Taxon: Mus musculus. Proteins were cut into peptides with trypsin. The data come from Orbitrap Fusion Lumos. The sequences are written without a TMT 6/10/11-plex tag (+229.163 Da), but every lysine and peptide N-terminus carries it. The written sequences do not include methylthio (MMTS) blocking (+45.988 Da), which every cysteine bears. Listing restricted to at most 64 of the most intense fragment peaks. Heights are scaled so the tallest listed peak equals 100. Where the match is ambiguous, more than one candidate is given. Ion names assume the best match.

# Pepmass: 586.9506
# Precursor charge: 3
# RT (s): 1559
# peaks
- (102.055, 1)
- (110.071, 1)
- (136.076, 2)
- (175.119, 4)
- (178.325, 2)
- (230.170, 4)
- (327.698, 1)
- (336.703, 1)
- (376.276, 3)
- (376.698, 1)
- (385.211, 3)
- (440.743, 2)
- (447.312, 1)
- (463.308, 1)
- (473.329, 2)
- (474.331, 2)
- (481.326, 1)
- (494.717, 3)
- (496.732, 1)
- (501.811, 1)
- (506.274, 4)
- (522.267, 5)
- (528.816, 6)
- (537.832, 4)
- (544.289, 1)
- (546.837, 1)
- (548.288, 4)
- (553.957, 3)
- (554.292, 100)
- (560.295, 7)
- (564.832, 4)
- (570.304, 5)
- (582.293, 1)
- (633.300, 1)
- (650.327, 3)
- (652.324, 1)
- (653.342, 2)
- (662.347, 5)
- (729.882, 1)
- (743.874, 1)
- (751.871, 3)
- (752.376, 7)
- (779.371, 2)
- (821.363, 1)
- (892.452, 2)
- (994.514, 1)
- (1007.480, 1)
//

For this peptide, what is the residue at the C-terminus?
That is arginine (R).

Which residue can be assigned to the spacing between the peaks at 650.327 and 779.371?
Gap of 129.044 observed, consistent with residue mass 129.043 for glutamate (E).

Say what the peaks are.
102.055 = imm(E), 136.076 = imm(Y), 175.119 = y1, 230.170 = whole tag, 327.698 = b4-H3PO4++, 385.211 = b5-H3PO4++, 506.274 = b7-H3PO4++, 522.267 = y4, 554.292 = parent-H3PO4+++, 570.304 = b8-H3PO4++, 582.293 = y9++, 633.300 = y5-NH3, 650.327 = y5, 652.324 = y11-H3PO4++, 662.347 = b10-H3PO4++, 743.874 = b11-H3PO4++, 779.371 = y6, 892.452 = y7, 1007.480 = y8

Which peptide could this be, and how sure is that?
QAS(+79.97)RDLEQPSYR [near certain]

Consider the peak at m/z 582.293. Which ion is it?
The peak at m/z 582.293 is y9++: the last 9 residues (RDLEQPSYR), charge 2+.

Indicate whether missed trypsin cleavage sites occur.
The missed-cleavage count is 1, with no cut after R4.

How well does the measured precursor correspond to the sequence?
By calculation the m/z is 586.9506, which means an error of -0.1 ppm.

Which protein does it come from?
Tight junction protein 1 (Tjp1, P39447), residues 1049 to 1060.